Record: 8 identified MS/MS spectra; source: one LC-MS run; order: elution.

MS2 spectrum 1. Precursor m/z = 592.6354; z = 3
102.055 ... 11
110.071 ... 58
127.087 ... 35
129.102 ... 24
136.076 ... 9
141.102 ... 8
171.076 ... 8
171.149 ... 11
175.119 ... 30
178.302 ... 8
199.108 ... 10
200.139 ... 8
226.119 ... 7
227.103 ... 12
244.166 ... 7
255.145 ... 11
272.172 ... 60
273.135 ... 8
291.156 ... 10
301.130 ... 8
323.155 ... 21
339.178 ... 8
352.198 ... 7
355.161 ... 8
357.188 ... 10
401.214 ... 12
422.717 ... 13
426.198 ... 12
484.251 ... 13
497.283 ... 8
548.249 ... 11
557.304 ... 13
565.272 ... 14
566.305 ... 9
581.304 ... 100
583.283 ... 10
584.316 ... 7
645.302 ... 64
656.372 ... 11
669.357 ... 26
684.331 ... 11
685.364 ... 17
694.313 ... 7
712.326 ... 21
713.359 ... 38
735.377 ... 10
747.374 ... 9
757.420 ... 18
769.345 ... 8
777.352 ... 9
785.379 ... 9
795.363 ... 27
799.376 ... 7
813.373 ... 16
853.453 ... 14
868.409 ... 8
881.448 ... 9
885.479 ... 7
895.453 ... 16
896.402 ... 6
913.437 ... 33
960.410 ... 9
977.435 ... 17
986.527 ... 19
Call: RTPAASEPAPEPQEAPK [highly likely, 90%]
Mass error: -0.3 ppm
Peak identities: 713.359 b7, 669.357 y6, 129.102 y1-H2O, 685.364 a7, 895.453 y8, 853.453 a9, 102.055 Imm-E, 881.448 b9, 566.305 b6-H2O, 497.283 b5, 584.316 b6, 244.166 y2

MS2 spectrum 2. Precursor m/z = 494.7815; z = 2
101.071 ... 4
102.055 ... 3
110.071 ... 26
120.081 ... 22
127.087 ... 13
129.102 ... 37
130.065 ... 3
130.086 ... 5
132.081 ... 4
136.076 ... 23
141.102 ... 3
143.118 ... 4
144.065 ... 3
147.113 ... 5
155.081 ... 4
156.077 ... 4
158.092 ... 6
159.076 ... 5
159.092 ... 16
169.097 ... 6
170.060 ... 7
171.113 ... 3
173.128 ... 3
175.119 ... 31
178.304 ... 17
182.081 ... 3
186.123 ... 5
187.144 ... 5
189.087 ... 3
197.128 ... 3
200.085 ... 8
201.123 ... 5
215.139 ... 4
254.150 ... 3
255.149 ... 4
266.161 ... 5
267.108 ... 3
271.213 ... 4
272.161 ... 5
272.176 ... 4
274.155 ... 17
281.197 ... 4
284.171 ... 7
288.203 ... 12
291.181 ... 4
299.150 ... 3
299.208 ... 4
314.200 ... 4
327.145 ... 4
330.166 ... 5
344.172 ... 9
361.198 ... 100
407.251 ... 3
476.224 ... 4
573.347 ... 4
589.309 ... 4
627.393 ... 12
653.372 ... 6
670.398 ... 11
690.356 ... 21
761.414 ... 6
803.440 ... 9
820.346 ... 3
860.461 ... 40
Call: KGITIDWR [almost certain, 99%]
Mass error: -1.7 ppm
Peak identities: 361.198 y2, 860.461 y7, 175.119 y1, 690.356 y5, 159.092 Imm-W, 803.440 y6, 344.172 y2-NH3, 158.092 y1-NH3, 169.097 b2-NH3, 186.123 b2, 330.166 internal TID, 187.144 internal IT-CO, 272.161 internal GIT, 476.224 y3, 215.139 internal IT, 299.208 b3, 589.309 y4, 281.197 b3-H2O, 143.118 internal GI-CO, 271.213 a3, 197.128 internal IT-H2O, 254.150 internal GIT-H2O, 171.113 internal GI

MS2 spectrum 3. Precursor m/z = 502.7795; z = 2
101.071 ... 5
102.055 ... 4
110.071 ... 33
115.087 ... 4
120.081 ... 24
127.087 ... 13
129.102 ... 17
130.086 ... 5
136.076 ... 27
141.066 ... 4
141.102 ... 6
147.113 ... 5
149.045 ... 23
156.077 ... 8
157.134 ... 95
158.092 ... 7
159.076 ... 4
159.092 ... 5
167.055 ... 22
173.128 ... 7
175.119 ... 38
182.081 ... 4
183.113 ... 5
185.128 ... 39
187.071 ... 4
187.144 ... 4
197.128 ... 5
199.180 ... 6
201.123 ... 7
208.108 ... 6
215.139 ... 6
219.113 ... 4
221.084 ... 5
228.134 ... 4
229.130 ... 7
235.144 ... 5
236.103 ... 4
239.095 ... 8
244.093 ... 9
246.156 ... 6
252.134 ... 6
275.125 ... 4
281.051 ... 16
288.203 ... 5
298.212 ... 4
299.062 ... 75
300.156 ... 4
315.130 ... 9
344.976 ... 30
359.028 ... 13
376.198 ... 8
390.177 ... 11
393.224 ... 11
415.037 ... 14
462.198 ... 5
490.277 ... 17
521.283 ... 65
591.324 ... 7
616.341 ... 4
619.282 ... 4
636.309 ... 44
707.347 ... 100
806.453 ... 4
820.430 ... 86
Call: AIIADQFAR [almost certain, 99%]
Mass error: -0.6 ppm
Peak identities: 707.347 y6, 157.134 a2, 820.430 y7, 521.283 y4, 636.309 y5, 185.128 b2, 175.119 y1, 120.081 Imm-F, 393.224 y3, 315.130 internal ADQ, 244.093 internal DQ, 376.198 y3-NH3, 158.092 y1-NH3, 229.130 y2-NH3, 246.156 y2, 101.071 Imm-Q, 462.198 internal ADQF, 187.071 internal AD, 300.156 internal IAD, 619.282 y5-NH3, 159.076 internal AD-CO, 298.212 b3, 219.113 internal FA

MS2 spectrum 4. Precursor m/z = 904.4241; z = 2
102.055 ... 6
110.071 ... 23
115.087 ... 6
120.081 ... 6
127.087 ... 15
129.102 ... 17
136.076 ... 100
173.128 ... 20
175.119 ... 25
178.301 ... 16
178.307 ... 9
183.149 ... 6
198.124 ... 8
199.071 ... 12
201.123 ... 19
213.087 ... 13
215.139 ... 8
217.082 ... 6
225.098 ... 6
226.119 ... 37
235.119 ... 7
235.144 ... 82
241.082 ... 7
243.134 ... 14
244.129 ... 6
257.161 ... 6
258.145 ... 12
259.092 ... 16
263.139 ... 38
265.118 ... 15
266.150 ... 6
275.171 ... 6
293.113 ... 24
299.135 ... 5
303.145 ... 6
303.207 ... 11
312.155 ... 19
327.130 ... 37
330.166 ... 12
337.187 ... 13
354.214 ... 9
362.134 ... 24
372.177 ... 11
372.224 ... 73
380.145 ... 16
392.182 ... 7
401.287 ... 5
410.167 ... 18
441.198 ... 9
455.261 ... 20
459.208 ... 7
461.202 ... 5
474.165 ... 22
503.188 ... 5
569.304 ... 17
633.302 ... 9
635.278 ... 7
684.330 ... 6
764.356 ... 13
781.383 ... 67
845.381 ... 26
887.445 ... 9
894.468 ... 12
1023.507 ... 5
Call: VYESLEELPDNM[Oxidation]PQK [highly likely, 90%]
Mass error: -0.5 ppm
Peak identities: 136.076 Imm-Y, 235.144 a2, 372.224 y3, 781.383 y7-CH4SO, 263.139 b2, 327.130 internal PDN, 845.381 y7, 362.134 internal YES-H2O, 474.165 internal PDNM[Oxidation], 455.261 y4-CH4SO, 312.155 internal ESL-H2O, 569.304 y5-CH4SO, 129.102 y1-H2O, 380.145 internal YES, 764.356 y13-H2O^2, 258.145 y2-NH3, 330.166 internal ESL, 894.468 y8-CH4SO, 372.177 internal LEE, 354.214 y3-H2O, 633.302 y5, 459.208 internal ESLE, 392.182 b3, 684.330 y6-CH4SO, 275.171 y2, 257.161 y2-H2O, 102.055 Imm-E, 461.202 b4-H2O, 1023.507 y9-CH4SO

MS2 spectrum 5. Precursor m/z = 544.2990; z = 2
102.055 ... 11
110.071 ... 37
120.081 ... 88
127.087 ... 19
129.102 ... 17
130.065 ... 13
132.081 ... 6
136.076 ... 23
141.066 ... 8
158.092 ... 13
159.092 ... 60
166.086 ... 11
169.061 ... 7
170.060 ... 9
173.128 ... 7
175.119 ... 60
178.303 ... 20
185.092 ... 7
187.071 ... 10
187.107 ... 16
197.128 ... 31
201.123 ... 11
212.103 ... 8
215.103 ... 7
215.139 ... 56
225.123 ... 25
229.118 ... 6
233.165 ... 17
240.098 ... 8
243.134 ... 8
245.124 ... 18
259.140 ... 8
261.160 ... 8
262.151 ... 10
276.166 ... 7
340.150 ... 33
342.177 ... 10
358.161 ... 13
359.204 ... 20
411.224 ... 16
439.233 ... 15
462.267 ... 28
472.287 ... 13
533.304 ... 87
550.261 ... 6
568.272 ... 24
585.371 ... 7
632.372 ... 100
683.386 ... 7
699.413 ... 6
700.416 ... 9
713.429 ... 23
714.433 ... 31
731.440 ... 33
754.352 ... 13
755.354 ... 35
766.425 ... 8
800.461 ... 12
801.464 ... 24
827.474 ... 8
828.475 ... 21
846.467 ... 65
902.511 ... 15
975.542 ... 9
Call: WTTNLLPSR [almost certain, 99%]
Mass error: +1.2 ppm
Peak identities: 175.119 y1, 159.092 Imm-W, 359.204 y3, 245.124 y2-NH3, 158.092 y1-NH3, 472.287 y4, 800.461 y7, 342.177 y3-NH3, 262.151 y2, 585.371 y5, 699.413 y6
Probable co-eluting peptide: ELDVVASISR/2 at m/z 544.80, with 243.134 b2, 358.161 b3, 462.267 y4, 533.304 y5, 632.372 y6, 731.440 y7, 846.467 y8

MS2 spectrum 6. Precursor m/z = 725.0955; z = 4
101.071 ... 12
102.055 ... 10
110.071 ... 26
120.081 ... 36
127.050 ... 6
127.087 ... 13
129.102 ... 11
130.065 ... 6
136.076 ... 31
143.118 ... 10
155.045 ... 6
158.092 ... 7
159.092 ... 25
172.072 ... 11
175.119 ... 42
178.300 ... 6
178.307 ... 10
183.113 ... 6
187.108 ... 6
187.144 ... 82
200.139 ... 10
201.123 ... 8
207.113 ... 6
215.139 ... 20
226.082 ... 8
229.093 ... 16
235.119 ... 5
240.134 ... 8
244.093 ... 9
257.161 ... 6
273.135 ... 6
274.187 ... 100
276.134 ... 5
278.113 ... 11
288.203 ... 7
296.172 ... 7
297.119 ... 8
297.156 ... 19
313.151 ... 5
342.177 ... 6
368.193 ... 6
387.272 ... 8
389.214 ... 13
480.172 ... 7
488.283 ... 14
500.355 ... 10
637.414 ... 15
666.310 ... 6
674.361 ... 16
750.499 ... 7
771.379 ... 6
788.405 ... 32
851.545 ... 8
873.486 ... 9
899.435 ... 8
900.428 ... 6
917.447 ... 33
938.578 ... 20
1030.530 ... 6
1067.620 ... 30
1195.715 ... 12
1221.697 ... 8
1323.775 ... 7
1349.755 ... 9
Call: GNGLTLM[Oxidation]HVHDGTFQENIENWVDVR [highly likely, 90%]
Mass error: -1.2 ppm
Peak identities: 274.187 y2, 187.144 internal LT-CO, 175.119 y1, 120.081 Imm-F, 917.447 y7, 788.405 y6, 110.071 Imm-H, 159.092 Imm-W, 215.139 internal LT, 229.093 b3, 674.361 y5, 488.283 y4, 389.214 y3, 101.071 Imm-Q, 172.072 b2, 102.055 Imm-E, 244.093 internal EN, 226.082 internal EN-H2O, 899.435 y7-H2O, 158.092 y1-NH3, 1030.530 y8, 342.177 b4, 257.161 y2-NH3, 900.428 y7-NH3, 666.310 b13-H2O^2, 155.045 b2-NH3, 771.379 y6-NH3, 276.134 internal FQ

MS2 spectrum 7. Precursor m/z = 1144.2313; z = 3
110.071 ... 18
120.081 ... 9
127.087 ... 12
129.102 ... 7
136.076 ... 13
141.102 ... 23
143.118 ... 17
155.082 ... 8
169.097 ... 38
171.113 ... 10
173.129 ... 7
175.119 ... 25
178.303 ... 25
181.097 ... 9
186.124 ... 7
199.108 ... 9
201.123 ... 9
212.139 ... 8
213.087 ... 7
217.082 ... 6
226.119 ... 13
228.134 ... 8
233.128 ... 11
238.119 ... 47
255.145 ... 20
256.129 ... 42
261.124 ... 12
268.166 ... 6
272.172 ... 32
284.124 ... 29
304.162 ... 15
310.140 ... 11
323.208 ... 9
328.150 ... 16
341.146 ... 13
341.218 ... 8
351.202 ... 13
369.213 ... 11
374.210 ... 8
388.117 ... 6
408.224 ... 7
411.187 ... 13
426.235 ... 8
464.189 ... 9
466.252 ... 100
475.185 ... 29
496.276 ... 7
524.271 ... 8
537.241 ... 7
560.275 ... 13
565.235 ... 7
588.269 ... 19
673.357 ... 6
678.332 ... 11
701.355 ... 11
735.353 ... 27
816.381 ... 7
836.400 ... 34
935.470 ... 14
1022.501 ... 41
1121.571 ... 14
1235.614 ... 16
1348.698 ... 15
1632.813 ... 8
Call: GIPASLPTEM[Oxidation]LIDTTDAGPADLNVSVTGPDGHPR [highly likely, 90%]
Mass error: -0.0 ppm
Peak identities: 466.252 y4, 238.119 internal PAS-H2O, 256.129 internal PAS, 1022.501 y10, 169.097 internal PA, 836.400 y8, 272.172 y2, 284.124 internal PAD, 475.185 internal PTEM[Oxidation], 735.353 y7, 175.119 y1, 141.102 internal PA-CO, 255.145 y2-NH3, 588.269 internal PTEM[Oxidation]L, 110.071 Imm-H, 143.118 a2, 1235.614 y12, 328.150 internal PTE, 1348.698 y13, 935.470 y9, 1121.571 y11, 226.119 internal AGP, 341.146 internal DAGP, 127.087 internal GP-CO, 678.332 y6, 310.140 internal PTE-H2O, 369.213 internal IPAS, 701.355 internal PTEM[Oxidation]LI, 171.113 b2, 199.108 internal PT, 201.123 internal SL, 181.097 internal PT-H2O, 155.082 internal GP, 374.210 internal M[Oxidation]LI, 228.134 internal LN, 426.235 b5, 408.224 b5-H2O, 213.087 internal PD, 173.129 internal SL-CO, 217.082 internal DT, 268.166 b3

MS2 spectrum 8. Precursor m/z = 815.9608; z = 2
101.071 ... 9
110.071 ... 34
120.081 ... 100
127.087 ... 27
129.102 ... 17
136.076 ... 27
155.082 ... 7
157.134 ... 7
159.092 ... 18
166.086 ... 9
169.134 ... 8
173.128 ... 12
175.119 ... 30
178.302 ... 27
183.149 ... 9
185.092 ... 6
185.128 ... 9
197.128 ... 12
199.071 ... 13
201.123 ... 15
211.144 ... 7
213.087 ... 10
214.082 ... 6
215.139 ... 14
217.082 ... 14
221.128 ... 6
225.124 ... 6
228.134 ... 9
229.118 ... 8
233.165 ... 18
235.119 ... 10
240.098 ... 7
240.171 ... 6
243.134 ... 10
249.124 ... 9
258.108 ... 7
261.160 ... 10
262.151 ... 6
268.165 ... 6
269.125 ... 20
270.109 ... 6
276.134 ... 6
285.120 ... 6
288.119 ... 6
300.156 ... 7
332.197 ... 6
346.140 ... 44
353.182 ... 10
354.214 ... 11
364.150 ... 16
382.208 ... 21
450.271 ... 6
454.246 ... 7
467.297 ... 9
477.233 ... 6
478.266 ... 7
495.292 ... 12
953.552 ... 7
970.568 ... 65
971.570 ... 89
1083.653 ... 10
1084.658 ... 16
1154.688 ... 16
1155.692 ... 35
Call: DTFIALPGNLLITSR [almost certain, 99%]
Mass error: -1.2 ppm
Peak identities: 120.081 Imm-F, 970.568 y9, 346.140 b3-H2O, 175.119 y1, 382.208 internal LPGN, 269.125 internal PGN, 364.150 b3, 1154.688 y11, 217.082 b2, 199.071 b2-H2O, 495.292 internal PGNLL, 1083.653 y10, 477.233 b4, 268.165 internal LPG, 262.151 y2, 332.197 internal FIA

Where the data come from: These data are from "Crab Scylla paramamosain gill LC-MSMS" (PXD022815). This sample is of Scylla paramamosain origin. Gill proteins extracted with 8 M urea and sonication, cleaned up, separated by SDS-PAGE in five fractions, in-gel trypsin digestion, fractions pooled; C18 nanoLC with 194 min gradient on Orbitrap Fusion Lumos, DDA HCD; MaxQuant LFQ. The enzyme used for digestion was trypsin. Recorded with HCD fragmentation (instrument: Orbitrap Fusion Lumos).